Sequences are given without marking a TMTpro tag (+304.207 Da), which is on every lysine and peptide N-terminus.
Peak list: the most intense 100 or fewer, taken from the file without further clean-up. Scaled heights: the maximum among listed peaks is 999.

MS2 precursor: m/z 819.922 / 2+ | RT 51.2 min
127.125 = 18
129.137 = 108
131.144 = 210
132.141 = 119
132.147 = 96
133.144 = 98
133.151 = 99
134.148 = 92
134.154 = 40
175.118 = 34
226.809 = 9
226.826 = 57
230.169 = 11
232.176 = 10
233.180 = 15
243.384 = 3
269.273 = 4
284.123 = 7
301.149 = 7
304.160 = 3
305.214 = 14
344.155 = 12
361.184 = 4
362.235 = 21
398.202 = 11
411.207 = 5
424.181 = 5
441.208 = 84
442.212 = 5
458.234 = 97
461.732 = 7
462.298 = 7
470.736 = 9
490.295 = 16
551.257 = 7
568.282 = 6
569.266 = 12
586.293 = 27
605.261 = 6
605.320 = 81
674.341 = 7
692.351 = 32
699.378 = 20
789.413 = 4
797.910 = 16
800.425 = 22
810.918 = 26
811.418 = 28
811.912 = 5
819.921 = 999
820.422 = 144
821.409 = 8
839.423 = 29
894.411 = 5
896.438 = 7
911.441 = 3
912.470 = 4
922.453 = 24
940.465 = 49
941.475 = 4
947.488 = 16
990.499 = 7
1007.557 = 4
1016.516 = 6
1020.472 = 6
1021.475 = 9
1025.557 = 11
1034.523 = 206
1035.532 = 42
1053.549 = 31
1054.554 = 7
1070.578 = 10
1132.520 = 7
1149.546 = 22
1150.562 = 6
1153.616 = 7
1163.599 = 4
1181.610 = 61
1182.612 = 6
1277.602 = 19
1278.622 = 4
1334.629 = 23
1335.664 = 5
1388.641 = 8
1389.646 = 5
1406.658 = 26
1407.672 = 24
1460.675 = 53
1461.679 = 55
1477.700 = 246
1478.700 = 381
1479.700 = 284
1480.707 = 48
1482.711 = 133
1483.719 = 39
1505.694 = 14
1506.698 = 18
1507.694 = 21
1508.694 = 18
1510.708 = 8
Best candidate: GQDSFTIQPGER (confident, 99%)
Molecular formula: C64[13C]7H112N18[15N]2O24
Intensity explained: 65%
Bond coverage: 11 of 11
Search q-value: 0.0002
Fragment annotation: 127.13 is reporter, 129.14 is reporter, 131.14 is reporter, 132.14 is reporter, 132.15 is reporter, 133.14 is reporter, 133.15 is reporter, 134.15 is reporter, 134.15 is reporter, 175.12 is y1, 284.12 is int. PGE, 304.16 is y2, 305.21 is whole tag, 344.16 is y3-NH3, 361.18 is y3, 362.24 is b1, 441.21 is y4-NH3, 442.21 is y4-NH3 iso1, 458.23 is y4, 462.30 is a2, 490.30 is b2, 568.28 is y5-H2O, 569.27 is y5-NH3, 586.29 is y5, 605.32 is b3, 674.34 is b4-H2O, 692.35 is b4, 699.38 is y6, 800.43 is y7, 810.92 is prec-H2O++, 811.42 is prec-NH3++, 819.92 is prec++, 820.42 is prec++ iso1, 839.42 is b5, 912.47 is a6, 922.45 is b6-H2O, 940.47 is b6, 941.48 is b6 iso1, 947.49 is y8, 1016.52 is y9-H2O, 1025.56 is a7, 1034.52 is y9, 1035.53 is y9 iso1, 1053.55 is b7, 1054.55 is b7 iso1, 1132.52 is y10-NH3, 1149.55 is y10, 1153.62 is a8, 1163.60 is b8-H2O, 1181.61 is b8, 1182.61 is b8 iso1, 1277.60 is y11

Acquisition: Digest: trypsin. Acquisition was done on Orbitrap Fusion Lumos.